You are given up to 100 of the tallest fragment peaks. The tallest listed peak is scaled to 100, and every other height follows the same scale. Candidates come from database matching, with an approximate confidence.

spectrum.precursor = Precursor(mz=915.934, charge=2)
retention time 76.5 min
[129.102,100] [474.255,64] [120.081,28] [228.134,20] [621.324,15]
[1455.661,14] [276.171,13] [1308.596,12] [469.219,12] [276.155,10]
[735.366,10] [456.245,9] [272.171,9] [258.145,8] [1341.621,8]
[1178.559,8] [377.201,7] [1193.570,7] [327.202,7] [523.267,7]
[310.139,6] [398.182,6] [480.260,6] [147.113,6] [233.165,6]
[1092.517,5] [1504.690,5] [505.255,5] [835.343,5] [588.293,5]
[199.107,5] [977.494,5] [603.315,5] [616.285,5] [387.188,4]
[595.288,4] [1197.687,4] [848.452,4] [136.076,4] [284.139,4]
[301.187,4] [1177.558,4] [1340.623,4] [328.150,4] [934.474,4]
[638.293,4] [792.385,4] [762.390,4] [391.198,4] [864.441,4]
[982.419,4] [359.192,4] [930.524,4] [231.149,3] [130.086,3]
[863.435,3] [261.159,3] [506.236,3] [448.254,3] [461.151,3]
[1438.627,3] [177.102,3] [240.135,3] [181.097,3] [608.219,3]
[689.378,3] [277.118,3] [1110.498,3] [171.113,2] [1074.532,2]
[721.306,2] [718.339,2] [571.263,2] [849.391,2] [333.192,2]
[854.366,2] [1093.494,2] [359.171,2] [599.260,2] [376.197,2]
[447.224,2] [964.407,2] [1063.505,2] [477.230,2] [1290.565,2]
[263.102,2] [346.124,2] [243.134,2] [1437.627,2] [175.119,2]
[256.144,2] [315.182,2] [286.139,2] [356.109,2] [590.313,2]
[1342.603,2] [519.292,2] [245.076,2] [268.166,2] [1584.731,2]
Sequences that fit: {"[Carbamyl]-GFKFDTDELNFPTEK": 0.99}
Bonds covered: 13 of 14 | Protein match: Sodium/potassium-transporting ATPase subunit alpha-2 (ATP1A2, P50993) | Protein positions: 565-579 | Organism: Homo sapiens | Observed mass: 1829.853 Da | Residues whose order the peaks leave open: G1-F2
Assigned peaks:
m/z 147.11: y1+
m/z 276.16: y2+
m/z 377.20: y3+
m/z 474.26: y4+
m/z 621.32: y5+
m/z 735.37: y6+
m/z 848.45: y7+
m/z 977.49: y8+
m/z 1092.52: y9+
m/z 1193.57: y10+
m/z 1308.60: y11+
m/z 1455.66: y12+
m/z 792.39: y13++
m/z 376.20: b3+
m/z 523.27: b4+
m/z 638.29: b5+
m/z 854.37: b7+
m/z 129.10: y1-H2O+
m/z 130.09: y1-NH3+
m/z 258.15: y2-H2O+
m/z 359.19: y3-H2O+
m/z 456.25: y4-H2O+
m/z 603.32: y5-H2O+
m/z 718.34: y6-NH3+
m/z 1438.63: y12-NH3+
m/z 359.17: b3-NH3+
m/z 505.26: b4-H2O+
m/z 506.24: b4-NH3+
m/z 1437.63: b12-NH3+
m/z 171.11: int. PT-CO
m/z 181.10: int. PT-H2O
m/z 199.11: int. PT
m/z 228.13: int. LN
m/z 243.13: int. EL
m/z 245.08: int. DE
m/z 263.10: int. FD
m/z 276.17: int. FK
m/z 310.14: int. PTE-H2O
m/z 328.15: int. PTE
m/z 346.12: int. TDE
m/z 391.20: int. KFD
m/z 461.15: int. DTDE
m/z 120.08: F immonium

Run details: Species sampled: Homo sapiens. Sample conditions: clinical group: histologically normal; time: adult; material: spinal cord; extract: basic reversed-phase peptide fractionation; method: basic reversed-phase fractionation, LTQ Orbitrap Elite; fraction: 12. Protease: trypsin. Fragmentation | HCD.